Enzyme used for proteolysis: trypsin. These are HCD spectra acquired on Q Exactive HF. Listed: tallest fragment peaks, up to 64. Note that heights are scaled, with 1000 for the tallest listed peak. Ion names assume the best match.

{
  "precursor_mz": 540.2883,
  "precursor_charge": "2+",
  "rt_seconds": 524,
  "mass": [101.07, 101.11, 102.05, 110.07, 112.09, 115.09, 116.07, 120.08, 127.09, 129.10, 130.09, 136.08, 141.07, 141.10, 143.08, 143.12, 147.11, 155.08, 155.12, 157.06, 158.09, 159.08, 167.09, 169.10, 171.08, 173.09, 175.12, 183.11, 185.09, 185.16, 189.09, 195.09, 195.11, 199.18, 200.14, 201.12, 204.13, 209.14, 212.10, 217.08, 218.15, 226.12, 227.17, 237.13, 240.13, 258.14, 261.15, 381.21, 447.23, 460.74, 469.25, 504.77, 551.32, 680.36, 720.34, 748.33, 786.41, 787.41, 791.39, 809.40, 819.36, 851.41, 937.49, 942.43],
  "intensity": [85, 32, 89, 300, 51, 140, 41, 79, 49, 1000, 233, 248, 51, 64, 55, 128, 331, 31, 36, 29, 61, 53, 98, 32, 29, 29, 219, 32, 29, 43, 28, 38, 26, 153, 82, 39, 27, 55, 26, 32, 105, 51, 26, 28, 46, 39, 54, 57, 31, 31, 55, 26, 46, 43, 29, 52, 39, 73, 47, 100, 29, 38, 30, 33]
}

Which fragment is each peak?
147.11: y1 +K | 218.15: y2 +A | 381.21: y3 +Y | 551.32: y5 +GL | 680.36: y6 +E | 809.40: y7 +E | 937.49: y8 +K | 469.25: y8^2 | 504.77: y9^2 +A | 143.08: b2 +AA | 129.10: y1-H2O | 130.09: y1-NH3 | 200.14: y2-H2O | 201.12: y2-NH3 | 791.39: y7-H2O | 460.74: y8-NH3^2 | 115.09: a2 | 101.11: immonium K | 102.05: immonium E | 136.08: immonium Y

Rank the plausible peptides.
AAKEEGLYAK (secure)

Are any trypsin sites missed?
Missed sites: 1, after K3.

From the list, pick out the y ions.
y1, y2, y3, y5, y6, y7, y8 and y9.

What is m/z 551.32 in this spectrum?
Ion: y5. m/z: 551.32. Corresponds to the last 5 residues (GLYAK), charge 1+.